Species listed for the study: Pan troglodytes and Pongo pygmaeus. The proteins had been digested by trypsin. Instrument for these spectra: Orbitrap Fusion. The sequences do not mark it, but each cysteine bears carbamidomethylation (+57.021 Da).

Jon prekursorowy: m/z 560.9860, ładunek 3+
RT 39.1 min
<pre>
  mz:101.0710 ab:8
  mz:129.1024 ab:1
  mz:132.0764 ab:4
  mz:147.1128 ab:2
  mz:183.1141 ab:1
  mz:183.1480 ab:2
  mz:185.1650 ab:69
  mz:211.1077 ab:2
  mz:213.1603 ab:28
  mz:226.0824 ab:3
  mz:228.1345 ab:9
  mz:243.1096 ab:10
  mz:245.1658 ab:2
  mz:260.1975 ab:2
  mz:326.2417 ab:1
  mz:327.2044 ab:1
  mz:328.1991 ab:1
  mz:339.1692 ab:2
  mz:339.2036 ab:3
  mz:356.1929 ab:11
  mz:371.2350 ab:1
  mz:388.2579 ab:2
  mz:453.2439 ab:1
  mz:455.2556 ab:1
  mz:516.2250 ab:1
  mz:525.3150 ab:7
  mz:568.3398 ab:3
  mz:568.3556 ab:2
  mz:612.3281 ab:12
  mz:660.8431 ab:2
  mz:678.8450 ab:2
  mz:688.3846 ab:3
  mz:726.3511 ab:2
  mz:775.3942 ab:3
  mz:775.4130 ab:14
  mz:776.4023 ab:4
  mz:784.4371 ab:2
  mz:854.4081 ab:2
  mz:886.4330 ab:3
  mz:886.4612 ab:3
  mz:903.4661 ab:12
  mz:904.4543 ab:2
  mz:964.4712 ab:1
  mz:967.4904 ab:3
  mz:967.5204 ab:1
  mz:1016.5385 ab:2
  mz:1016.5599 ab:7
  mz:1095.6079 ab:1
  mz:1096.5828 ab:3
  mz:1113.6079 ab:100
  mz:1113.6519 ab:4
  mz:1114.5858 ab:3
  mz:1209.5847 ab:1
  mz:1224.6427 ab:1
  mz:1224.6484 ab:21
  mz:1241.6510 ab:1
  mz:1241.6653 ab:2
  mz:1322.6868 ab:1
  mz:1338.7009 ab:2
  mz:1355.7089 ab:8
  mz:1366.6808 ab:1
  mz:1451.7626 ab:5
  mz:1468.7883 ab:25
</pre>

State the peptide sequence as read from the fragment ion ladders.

Precursor at m/z 560.9860 and 3+, hence neutral mass 1679.936 Da.

Start at 19.018 (water plus a proton) and follow the y series from the C-terminus:
y1 147.1128: +128.0950 = K
y2 260.1975: +113.0847 = L/I
y3 388.2579: +128.0604 = Q
y4 525.3150: +137.0571 = H
y5 688.3846: +163.0696 = Y
y6 775.4130: +87.0284 = S
y7 903.4661: +128.0531 = Q
y8 1016.5599: +113.0938 = L/I
y9 1113.6079: +97.0480 = P
y10 1241.6653: +128.0574 = Q
y11 1355.7089: +114.0436 = N
y12 1468.7883: +113.0794 = L/I
MH+ - last y ion: 212.16 = a gap consistent with L/I + V

The b ions, taken from the N-terminus, build up from a proton (1.007):
b2 213.1603: +212.1530 = a gap consistent with L/I + V
b3 326.2417: +113.0814 = L/I
b5 568.3398: +242.0981 = a gap consistent with N + Q

Sequence with mass gaps: (212.1530 Da)LNQPLQSYHQLK. I and L are not distinguished.

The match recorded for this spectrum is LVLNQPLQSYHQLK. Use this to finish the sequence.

212.1530: LV, 212.152 by calculation
Whole peptide: calculated 1679.936 Da, measured 1679.936.

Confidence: 99%
Fragment ions: [(1113.6079, "y9"), (185.1650, "a2"), (213.1603, "b2"), (1468.7883, "y12"), (775.4130, "y6"), (903.4661, "y7"), (612.3281, "y10-H2O++"), (356.1929, "int(LNQ)"), (243.1096, "int(NQ)"), (228.1345, "int(LN)"), (101.0710, "immonium Q"), (1355.7089, "y11"), (1016.5599, "y8"), (525.3150, "y4"), (1451.7626, "y12-NH3"), (688.3846, "y5"), (339.2036, "int(QPL)"), (886.4330, "y7-NH3"), (568.3398, "b5"), (1096.5828, "y9-NH3"), (147.1128, "y1"), (260.1975, "y2"), (388.2579, "y3"), (784.4371, "y13++"), (1241.6653, "y10"), (1338.7009, "y11-NH3"), (129.1024, "y1-H2O"), (326.2417, "b3"), (1095.6079, "y9-H2O"), (516.2250, "int(QSYH)"), (371.2350, "y3-NH3"), (453.2439, "int(LNQP)"), (1224.6427, "y10-NH3"), (327.2044, "int(VLN)")]